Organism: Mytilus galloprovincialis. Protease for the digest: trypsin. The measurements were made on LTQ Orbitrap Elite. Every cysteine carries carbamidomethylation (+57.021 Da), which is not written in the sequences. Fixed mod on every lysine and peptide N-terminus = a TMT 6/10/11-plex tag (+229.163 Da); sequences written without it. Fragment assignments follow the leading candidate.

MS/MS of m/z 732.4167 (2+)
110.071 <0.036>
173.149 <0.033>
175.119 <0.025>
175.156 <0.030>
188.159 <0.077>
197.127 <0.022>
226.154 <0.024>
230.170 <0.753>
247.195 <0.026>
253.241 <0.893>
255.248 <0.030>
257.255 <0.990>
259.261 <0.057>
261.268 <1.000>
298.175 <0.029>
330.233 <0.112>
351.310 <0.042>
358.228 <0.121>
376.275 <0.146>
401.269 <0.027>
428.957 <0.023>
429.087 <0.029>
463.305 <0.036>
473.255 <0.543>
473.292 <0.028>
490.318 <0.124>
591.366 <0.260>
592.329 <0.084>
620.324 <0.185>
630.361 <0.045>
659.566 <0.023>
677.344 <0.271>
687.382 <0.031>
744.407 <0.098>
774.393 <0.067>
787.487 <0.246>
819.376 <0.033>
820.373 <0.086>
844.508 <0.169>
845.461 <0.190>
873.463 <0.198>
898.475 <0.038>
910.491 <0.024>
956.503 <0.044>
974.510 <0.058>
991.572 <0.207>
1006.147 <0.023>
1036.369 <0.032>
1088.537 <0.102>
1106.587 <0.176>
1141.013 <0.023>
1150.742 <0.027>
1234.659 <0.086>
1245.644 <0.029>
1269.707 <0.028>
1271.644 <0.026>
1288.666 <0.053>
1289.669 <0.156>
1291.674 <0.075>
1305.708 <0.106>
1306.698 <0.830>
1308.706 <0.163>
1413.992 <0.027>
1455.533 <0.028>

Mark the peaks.
230.170 tag ion | 298.175 int. PVT | 330.233 a_1 | 358.228 b_1 | 376.275 y_1 | 473.255 b_2 | 473.292 y_2-NH3 | 490.318 y_2 | 591.366 y_3 | 592.329 a_3 | 620.324 b_3 | 677.344 b_4 | 774.393 b_5 | 787.487 y_5 | 844.508 y_6 | 873.463 b_6 | 956.503 b_7-H2O | 974.510 b_7 | 991.572 y_7

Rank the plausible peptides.
QDFGPVTNK
Confidence: 0.99
Close rivals: nothing close

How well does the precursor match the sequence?
Calculated m/z: 732.4166; error: +0.2 ppm.